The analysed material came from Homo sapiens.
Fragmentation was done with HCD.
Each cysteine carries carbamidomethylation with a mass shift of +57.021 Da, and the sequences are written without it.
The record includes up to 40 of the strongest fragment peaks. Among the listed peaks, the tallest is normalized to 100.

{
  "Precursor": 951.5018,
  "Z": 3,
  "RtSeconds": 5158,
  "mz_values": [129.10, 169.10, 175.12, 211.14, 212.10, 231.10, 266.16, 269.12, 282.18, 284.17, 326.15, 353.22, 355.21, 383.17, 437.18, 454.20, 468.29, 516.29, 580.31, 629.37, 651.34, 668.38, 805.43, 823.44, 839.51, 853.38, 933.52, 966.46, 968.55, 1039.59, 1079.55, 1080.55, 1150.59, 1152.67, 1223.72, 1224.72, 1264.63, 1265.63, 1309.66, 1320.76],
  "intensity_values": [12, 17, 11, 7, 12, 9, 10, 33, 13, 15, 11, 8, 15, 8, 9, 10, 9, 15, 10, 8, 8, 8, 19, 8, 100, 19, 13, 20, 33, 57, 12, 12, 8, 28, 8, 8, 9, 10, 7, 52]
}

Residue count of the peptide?
The peptide has 27 residues.

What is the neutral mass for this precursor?
The expression (m/z − 1.00728) × 3 evaluates to 2851.484 Da.

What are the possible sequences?
KM(+15.99)EYDGILIAGGPGNPALAEPLIQNVR
Estimated confidence: secure, 99%

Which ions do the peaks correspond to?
{"175.12": "y1", "516.29": "y4", "629.37": "y5", "839.51": "y7", "968.55": "y8", "1039.59": "y9", "1152.67": "y10", "1223.72": "y11", "1320.76": "y12", "853.38": "b7", "966.46": "b8", "1079.55": "b9", "1150.59": "b10", "1264.63": "b12", "169.10": "PA internal", "211.14": "PL internal", "212.10": "NP internal", "269.12": "PGN internal", "282.18": "PAL internal", "326.15": "GPGN internal", "353.22": "PALA internal", "1080.55": "b9+i", "1224.72": "y11+i", "1265.63": "b12+i"}

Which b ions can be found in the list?
b7, b8, b9, b10 and b12.